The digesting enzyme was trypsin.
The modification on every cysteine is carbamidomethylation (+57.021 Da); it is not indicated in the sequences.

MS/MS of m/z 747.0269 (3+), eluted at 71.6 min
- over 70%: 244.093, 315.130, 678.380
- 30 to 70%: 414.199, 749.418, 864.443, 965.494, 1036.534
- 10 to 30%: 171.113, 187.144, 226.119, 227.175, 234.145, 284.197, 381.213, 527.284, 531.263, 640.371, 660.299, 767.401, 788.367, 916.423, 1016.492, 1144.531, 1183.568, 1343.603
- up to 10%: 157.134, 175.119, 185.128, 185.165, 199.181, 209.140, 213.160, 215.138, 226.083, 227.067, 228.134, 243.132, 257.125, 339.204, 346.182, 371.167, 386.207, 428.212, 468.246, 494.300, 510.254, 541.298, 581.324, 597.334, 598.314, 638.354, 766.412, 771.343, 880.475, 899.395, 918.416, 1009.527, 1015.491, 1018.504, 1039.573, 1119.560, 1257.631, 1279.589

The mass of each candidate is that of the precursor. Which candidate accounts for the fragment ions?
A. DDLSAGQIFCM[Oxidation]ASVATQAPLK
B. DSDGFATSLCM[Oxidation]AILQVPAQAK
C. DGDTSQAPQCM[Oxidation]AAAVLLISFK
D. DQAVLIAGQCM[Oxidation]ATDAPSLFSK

D; DQAVLIAGQCM[Oxidation]ATDAPSLFSK.

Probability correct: 99%
Assigned peaks:
157.13  internal IA-CO
171.11  internal AV
185.13  internal IA
185.17  internal VL-CO
199.18  internal LI-CO
213.16  internal VL
226.08  b2-H2O
227.07  b2-NH3
227.18  internal LI
234.15  y2
244.09  b2
257.13  internal AGQ
284.20  internal AVL
315.13  b3
381.21  y3
386.21  a4
414.20  b4
494.30  y4
510.25  b5-NH3
527.28  b5
581.32  y5
640.37  b6
678.38  y6
749.42  y7
864.44  y8
965.49  y9
1036.53  y10
1183.57  y11
1343.60  y12